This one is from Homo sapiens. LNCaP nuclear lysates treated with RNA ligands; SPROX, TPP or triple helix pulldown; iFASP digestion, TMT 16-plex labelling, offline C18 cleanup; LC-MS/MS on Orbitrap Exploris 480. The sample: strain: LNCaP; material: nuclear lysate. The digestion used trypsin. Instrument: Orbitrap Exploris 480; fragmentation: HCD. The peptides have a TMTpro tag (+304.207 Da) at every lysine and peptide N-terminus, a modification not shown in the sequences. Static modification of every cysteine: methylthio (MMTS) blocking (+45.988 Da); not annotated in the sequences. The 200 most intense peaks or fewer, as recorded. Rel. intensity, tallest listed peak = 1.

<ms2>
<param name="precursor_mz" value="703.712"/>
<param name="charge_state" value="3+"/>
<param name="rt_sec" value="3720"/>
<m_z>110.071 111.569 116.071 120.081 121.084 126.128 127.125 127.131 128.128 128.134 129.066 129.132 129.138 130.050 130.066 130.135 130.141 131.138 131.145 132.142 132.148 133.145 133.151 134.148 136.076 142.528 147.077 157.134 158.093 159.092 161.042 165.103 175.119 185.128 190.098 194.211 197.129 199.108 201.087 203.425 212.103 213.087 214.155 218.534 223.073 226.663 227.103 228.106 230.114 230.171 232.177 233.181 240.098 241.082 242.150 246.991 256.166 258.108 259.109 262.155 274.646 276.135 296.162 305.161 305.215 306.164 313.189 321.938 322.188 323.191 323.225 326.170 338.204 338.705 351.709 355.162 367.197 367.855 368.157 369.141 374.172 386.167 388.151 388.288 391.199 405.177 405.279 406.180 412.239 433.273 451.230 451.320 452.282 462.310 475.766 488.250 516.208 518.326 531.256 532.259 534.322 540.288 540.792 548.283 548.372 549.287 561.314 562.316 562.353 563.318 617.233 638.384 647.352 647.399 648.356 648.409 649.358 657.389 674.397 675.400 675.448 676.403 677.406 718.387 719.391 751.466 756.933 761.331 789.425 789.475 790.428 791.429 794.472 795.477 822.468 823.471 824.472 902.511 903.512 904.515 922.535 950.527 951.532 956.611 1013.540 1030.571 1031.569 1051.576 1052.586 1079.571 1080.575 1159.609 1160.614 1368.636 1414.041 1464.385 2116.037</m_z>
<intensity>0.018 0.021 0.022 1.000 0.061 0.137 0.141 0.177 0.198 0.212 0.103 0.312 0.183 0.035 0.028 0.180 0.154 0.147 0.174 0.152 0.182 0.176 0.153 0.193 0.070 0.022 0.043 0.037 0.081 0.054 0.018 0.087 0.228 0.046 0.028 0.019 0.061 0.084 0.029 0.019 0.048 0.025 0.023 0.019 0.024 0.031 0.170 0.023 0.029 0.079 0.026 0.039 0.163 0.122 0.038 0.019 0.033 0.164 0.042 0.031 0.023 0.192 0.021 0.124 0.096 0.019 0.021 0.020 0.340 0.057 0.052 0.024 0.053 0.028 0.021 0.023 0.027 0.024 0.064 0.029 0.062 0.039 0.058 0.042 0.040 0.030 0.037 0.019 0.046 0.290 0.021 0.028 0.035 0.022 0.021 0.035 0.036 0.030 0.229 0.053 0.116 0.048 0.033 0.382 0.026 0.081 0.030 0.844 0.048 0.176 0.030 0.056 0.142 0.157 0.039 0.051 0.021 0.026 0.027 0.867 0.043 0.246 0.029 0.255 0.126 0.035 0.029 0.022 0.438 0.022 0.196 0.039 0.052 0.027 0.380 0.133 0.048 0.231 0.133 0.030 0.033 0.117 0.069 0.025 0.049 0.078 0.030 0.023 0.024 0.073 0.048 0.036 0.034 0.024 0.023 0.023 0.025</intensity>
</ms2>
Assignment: QEIFQEQLAAVPEFR
P(correct): 99%
Molecular formula: C90[13C]7H150N22[15N]2O28 | Bonds covered: 14 of 14 | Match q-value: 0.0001 | Protein match: Coatomer subunit gamma-1 (COPG1, Q9Y678) | Protein positions: 610-624 | Order not shown by the fragments: none
Peak assignments: 120.081 F immonium, 121.084 F immonium isotope, 126.128 tag reporter, 127.125 tag reporter, 127.131 tag reporter, 128.128 tag reporter, 128.134 tag reporter, 129.132 tag reporter, 129.138 tag reporter, 130.135 tag reporter, 130.141 tag reporter, 131.138 tag reporter, 131.145 tag reporter, 132.142 tag reporter, 132.148 tag reporter, 133.145 tag reporter, 133.151 tag reporter, 134.148 tag reporter, 157.134 int(LA-CO), 158.093 y1-NH3, 175.119 y1, 185.128 int(LA), 197.129 int(VP), 199.108 int(PE-CO), 214.155 int(QL-CO), 227.103 int(PE), 228.106 int(PE) isotope, 230.114 int(QE-CO), 240.098 int(QE-H2O), 242.150 int(QL), 256.166 int(LAA), 258.108 int(QE), 274.646 y4 2+, 276.135 int(FQ), 305.161 y2-NH3, 305.215 tag ion, 306.164 y2-NH3 isotope, 313.189 int(QLA), 322.188 y2, 323.191 y2 isotope, 326.170 int(VPE), 368.157 int(QEQ-H2O), 374.172 int(PEF), 386.167 int(QEQ), 405.177 int(FQE), 405.279 a1, 433.273 b1, 451.230 y3, 531.256 y4-NH3, 532.259 y4-NH3 isotope, 534.322 a2, 548.283 y4, 549.287 y4 isotope, 562.316 b2, 563.318 b2 isotope, 647.352 y5, 647.399 a3, 648.356 y5 isotope, 649.358 y5 2nd isotope, 657.389 b3-H2O, 675.400 b3, 676.403 b3 isotope, 677.406 b3 2nd isotope, 718.387 y6, 719.391 y6 isotope, 789.425 y7, 790.428 y7 isotope, 791.429 y7 2nd isotope, 794.472 a4, 795.477 a4 isotope, 822.468 b4, 823.471 b4 isotope, 824.472 b4 2nd isotope, 902.511 y8, 903.512 y8 isotope, 904.515 y8 2nd isotope, 922.535 a5, 950.527 b5, 951.532 b5 isotope, 1013.540 y9-NH3, 1030.571 y9, 1031.569 y9 isotope, 1051.576 a6, 1052.586 a6 isotope, 1079.571 b6, 1080.575 b6 isotope, 1159.609 y10, 1160.614 y10 isotope